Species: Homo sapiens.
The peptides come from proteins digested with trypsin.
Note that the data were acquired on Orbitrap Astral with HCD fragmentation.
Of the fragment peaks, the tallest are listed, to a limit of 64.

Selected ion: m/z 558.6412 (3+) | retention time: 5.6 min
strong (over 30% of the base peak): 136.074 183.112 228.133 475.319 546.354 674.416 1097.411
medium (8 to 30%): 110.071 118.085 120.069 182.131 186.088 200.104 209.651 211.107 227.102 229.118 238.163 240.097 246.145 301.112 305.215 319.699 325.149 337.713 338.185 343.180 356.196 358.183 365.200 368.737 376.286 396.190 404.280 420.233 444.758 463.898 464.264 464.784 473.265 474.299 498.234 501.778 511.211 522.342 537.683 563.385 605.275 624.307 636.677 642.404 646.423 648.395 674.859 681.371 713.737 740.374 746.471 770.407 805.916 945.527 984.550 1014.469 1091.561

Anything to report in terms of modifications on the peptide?
Yes, it bears a TMTpro tag on the N-terminus.

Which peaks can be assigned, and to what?
118.09 (y1), 246.15 (y2), 473.27 (y4), 404.28 (b1), 475.32 (b2), 546.35 (b3), 674.42 (b4), 945.53 (b7), 228.13 (y2-H2O), 229.12 (y2-NH3), 984.55 (b8-H2O), 376.29 (a1), 186.09 (internal GGA), 301.11 (internal DGGA), 305.22 (intact tag)

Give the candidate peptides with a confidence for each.
[TMTpro]-VAAQVDGGAQVQQV - 0.99

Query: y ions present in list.
y1, y2 and y4.

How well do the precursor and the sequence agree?
The calculated m/z comes out at 558.6429, for an error of -3.1 ppm.

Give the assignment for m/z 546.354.
The m/z 546.354 peak is b3, meaning the first 3 residues (VAA), charge 1+.